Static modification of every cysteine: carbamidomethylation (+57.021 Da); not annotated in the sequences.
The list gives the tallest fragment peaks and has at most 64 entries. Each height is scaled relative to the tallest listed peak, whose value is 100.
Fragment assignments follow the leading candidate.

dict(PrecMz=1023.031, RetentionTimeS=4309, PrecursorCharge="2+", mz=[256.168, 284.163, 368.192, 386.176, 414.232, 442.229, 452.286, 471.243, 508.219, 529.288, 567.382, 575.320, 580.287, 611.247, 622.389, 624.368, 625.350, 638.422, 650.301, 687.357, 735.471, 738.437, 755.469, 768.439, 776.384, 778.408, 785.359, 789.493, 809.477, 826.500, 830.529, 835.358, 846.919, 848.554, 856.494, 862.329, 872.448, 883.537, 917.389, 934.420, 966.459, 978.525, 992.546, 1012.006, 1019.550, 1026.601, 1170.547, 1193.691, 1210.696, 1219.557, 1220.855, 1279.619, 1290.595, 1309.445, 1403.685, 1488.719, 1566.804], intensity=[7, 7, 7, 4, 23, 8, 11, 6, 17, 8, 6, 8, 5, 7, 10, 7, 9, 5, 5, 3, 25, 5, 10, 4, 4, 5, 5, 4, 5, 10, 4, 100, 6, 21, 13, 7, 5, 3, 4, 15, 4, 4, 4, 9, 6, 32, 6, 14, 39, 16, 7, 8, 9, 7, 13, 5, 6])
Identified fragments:
  508.219 y4
  835.358 y7
  934.420 y8
  1219.557 y11
  1290.595 y12
  1403.685 y13
  872.448 y16++
  529.288 b5
  755.469 b7
  826.500 b8
  883.537 b9
  1210.696 b12
  917.389 y8-NH3
  1566.804 y15-CH4SO
  284.163 b3-H2O
  624.368 b6-H2O
  625.350 b6-NH3
  738.437 b7-NH3
  809.477 b8-NH3
  1193.691 b12-NH3
Best match: STLLNLLAGDLVPTEGEM(ox)R
Confidence: 0.99
Next best: n/a
Formula: C87H149N23O31S | Theoretical neutral mass: 2044.0511 Da | Intensity explained: 50% | Backbone bonds with an ion: 9 of 18 | Protein match: ABC transporter F family member 4 (ABCF4, Q9M1H3) | Protein positions: 537-555 | Protein's organism: Arabidopsis thaliana | Neutral mass: 2044.047 Da

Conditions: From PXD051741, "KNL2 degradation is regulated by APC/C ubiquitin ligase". Sample organism: Arabidopsis thaliana. Sample details: extract: IgG bead affinity purification, in-gel tryptic digest. The peptides result from digestion with trypsin. The instrument in this experiment was maXis.